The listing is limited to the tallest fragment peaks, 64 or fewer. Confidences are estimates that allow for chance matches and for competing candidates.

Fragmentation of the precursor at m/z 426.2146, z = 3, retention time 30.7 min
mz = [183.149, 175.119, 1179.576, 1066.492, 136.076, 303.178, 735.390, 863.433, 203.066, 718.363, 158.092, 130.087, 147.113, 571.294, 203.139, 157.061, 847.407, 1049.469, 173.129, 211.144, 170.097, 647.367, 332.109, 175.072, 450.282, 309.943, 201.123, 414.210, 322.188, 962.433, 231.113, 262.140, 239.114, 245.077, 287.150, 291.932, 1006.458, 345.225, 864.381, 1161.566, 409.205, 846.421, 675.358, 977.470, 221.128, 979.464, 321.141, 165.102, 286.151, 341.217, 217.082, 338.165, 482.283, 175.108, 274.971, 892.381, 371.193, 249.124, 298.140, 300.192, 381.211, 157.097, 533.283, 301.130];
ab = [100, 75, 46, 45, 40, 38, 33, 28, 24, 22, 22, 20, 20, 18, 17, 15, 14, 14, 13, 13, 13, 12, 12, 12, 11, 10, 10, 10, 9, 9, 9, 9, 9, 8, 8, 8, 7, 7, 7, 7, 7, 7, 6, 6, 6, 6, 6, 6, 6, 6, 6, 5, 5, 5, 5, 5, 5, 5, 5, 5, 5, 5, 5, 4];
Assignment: ISAGSGEFPQQR, 90%
Mods: none; Chemical formula: C54H85N17O19; Monoisotopic mass: 1275.6208 Da; Mass error: +0.9 ppm; Intensity explained: 19%; Backbone bonds with an ion: 4 of 11; Protein match: Transmembrane protein 217 (TMEM217, A0A3Q2ICE4); Residues: 169-180; Neutral mass: 1275.622 Da; Order not fixed by the main ion series: I1-S2, A3-E7, F8-Q10
Annotation: y1-NH3 at 158.092, a2 at 173.129, y1 at 175.119, b2 at 201.123, y2-NH3 at 286.151, y2 at 303.178, y3-NH3 at 414.210, y5 at 675.358

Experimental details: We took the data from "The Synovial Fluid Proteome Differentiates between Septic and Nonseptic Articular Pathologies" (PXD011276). The material is from Equus caballus. The sample: material: synovial fluid; health: osteochondrosis; extract: ProteoMiner low-abundance protein enrichment, on-bead tryptic digest. The peptides result from digestion with trypsin. Spectra from Q Exactive.